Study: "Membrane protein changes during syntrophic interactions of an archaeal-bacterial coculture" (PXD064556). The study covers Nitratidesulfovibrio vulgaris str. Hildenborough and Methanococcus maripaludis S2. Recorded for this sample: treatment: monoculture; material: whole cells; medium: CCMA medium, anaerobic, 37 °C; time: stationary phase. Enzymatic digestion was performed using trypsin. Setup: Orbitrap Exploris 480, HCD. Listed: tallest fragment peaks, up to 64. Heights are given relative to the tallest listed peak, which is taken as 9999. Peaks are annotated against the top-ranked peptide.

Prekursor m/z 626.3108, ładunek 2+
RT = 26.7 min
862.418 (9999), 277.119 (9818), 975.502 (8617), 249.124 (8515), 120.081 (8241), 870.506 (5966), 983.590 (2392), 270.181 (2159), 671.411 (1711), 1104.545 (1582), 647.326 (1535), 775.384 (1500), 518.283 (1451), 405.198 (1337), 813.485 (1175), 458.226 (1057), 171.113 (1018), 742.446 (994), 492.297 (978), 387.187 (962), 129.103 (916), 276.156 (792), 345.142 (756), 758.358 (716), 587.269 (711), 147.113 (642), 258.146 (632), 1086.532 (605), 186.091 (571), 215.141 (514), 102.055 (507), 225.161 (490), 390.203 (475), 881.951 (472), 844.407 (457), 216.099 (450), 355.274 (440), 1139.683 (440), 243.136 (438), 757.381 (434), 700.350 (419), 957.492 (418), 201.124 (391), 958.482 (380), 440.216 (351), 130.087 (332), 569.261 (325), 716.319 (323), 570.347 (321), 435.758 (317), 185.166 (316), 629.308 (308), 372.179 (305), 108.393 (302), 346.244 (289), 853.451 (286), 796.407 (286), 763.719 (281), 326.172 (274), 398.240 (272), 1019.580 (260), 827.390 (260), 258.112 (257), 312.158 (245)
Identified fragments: 147.113 -> y1 +K; 276.156 -> y2 +E; 405.198 -> y3 +E; 518.283 -> y4 +L; 647.326 -> y5 +E; 775.384 -> y6 +Q; 862.418 -> y7 +S; 975.502 -> y8 +I; 1104.545 -> y9 +E; 277.119 -> b2 +FE; 390.203 -> b3 +I; 129.103 -> y1-H2O; 130.087 -> y1-NH3; 258.146 -> y2-H2O; 387.187 -> y3-H2O; 757.381 -> y6-H2O; 758.358 -> y6-NH3; 844.407 -> y7-H2O; 957.492 -> y8-H2O; 958.482 -> y8-NH3; 1086.532 -> y9-H2O; 249.124 -> a2; 201.124 -> internal IS; 215.141 -> internal EI-CO; 216.099 -> internal SQ; 243.136 -> internal EI; 345.142 -> internal SQE; 372.179 -> internal ELE; 458.226 -> internal EISQ; 102.055 -> imm E; 120.081 -> imm F
Top hit: FEISQELEEK
Posterior probability: 99%
Lower-ranked matches: n/a
PTMs: none
Elemental formula: C55H86N12O21
Calculated monoisotopic mass: 1250.6030 Da
Precursor mass error: +3.2 ppm
Intensity explained: 72%
Protein: Large ribosomal subunit protein eL8 (rpl7ae, P62426)
Position in protein: 7-16
Neutral mass: 1250.607 Da
Residues the ladder does not order: none